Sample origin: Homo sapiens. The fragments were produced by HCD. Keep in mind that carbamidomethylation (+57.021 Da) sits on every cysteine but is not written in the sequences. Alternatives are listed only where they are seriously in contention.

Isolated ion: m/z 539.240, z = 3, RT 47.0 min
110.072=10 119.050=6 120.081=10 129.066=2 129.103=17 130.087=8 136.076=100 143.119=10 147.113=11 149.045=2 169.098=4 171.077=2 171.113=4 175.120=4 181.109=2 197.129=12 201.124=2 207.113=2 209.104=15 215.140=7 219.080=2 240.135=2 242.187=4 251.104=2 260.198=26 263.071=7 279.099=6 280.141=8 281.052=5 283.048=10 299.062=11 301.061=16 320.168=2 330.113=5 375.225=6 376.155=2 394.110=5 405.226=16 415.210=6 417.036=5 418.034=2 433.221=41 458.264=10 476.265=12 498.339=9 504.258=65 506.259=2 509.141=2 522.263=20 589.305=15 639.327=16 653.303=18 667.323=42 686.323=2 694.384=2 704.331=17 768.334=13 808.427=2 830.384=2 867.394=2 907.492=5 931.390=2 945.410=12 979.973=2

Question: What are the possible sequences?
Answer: EIAHAYYDM[Oxidation]MDLK
Conf.: 0.85
Lower-ranked matches: EIAHAYYDMM[Oxidation]DLK (0.05)
Localization is not certain.

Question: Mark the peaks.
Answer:
110.072: immonium H
129.103: y1-H2O
130.087: y1-NH3
136.076: immonium Y
147.113: y1
181.109: internal AH-CO
209.104: internal AH
215.140: a2
242.187: y2-H2O
251.104: internal YD-CO
260.198: y2
263.071: internal DM[Oxidation]
279.099: internal YD
280.141: internal AHA
375.225: y3
376.155: y6-NH3^2+
394.110: internal DM[Oxidation]M
433.221: b4-H2O
504.258: b5-H2O
506.259: y4
509.141: internal DM[Oxidation]MD
522.263: b5
589.305: y5-CH4SO
653.303: y5
667.323: b6-H2O
704.331: y6-CH4SO
768.334: y6
830.384: b7-H2O
867.394: y7-CH4SO
931.390: y7
945.410: b8-H2O

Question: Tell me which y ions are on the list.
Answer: y1, y2, y3, y4, y5, y6 and y7.